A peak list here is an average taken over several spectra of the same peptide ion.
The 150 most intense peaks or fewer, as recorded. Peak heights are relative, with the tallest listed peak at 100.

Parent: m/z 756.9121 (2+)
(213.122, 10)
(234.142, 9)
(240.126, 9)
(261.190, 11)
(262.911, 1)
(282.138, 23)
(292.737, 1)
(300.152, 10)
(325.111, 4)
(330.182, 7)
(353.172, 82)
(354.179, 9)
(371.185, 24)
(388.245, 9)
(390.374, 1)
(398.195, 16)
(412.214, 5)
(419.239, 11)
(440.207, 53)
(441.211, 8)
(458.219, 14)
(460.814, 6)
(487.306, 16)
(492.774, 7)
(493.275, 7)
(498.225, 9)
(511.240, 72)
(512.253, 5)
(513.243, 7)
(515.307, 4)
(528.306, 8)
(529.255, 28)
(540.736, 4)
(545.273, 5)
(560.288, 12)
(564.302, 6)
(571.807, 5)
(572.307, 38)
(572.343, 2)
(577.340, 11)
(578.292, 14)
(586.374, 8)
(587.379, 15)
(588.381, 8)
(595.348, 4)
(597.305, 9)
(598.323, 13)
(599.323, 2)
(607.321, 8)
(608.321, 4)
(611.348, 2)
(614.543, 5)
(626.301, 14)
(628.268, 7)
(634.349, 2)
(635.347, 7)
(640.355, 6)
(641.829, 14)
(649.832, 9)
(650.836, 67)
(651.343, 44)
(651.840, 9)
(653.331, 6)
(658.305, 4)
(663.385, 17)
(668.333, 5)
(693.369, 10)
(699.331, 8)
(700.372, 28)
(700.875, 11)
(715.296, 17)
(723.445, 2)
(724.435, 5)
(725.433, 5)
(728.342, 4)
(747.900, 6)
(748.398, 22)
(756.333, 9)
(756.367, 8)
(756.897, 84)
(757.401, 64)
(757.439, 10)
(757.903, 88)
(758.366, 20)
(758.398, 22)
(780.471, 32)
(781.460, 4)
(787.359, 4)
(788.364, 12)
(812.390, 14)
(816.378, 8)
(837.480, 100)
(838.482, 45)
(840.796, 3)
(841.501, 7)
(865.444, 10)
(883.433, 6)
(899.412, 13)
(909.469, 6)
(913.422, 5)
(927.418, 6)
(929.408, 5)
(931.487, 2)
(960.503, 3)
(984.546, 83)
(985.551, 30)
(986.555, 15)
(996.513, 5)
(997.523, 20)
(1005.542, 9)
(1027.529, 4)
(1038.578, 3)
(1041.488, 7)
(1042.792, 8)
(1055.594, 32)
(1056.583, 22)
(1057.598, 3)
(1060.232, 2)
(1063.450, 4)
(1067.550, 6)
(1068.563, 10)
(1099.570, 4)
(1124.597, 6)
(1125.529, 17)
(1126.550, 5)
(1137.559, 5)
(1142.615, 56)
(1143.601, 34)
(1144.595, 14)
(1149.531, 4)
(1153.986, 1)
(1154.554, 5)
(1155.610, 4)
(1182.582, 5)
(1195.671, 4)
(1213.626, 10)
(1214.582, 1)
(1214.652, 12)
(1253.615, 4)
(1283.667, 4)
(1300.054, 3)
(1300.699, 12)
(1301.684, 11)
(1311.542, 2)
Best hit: [Acetyl]-AVSASAFGGHVVGALK [99%]
Modifications: acetylation on the N-terminus; Chemical formula: C68H109N19O20; Matched intensity: 71%; Residues the ladder does not order: L15-K16
Fragment matches: 213.122 b2, 282.138 b3-H2O, 300.152 b3, 353.172 b4-H2O, 354.179 b4-H2O iso1, 371.185 b4, 388.245 y4, 419.239 y9++, 440.207 b5-H2O, 441.211 b5-H2O iso1, 458.219 b5, 487.306 y5, 492.774 y10++, 493.275 y10++ iso1, 511.240 b6-H2O, 528.306 y11++, 529.255 b6, 571.807 y12++, 586.374 y6, 598.323 y13-H2O++, 607.321 y13++, 641.829 y14-H2O++, 650.836 y14++, 651.343 y14++ iso1, 651.840 y14++ iso2, 658.305 b7-H2O, 700.372 y15++, 700.875 y15++ iso1, 723.445 y7, 747.900 parent-H2O++, 748.398 parent-NH3++, 756.897 parent++, 757.401 parent++ iso1, 757.903 parent++ iso2, 758.398 parent++ iso3, 780.471 y8, 837.480 y9, 838.482 y9 iso1, 899.412 a10, 927.418 b10, 984.546 y10, 985.551 y10 iso1, 986.555 y10 iso2, 1038.578 y11-NH3, 1055.594 y11, 1056.583 y11 iso1, 1057.598 y11 iso2, 1124.597 y12-H2O, 1125.529 b12, 1126.550 b12 iso1, 1142.615 y12, 1143.601 y12 iso1, 1144.595 y12 iso2, 1182.582 b13, 1195.671 y13-H2O, 1213.626 y13, 1253.615 b14, 1283.667 y14-NH3, 1300.699 y14, 1301.684 y14 iso1

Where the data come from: Source organism: Zea mays. Dissociation method: CID.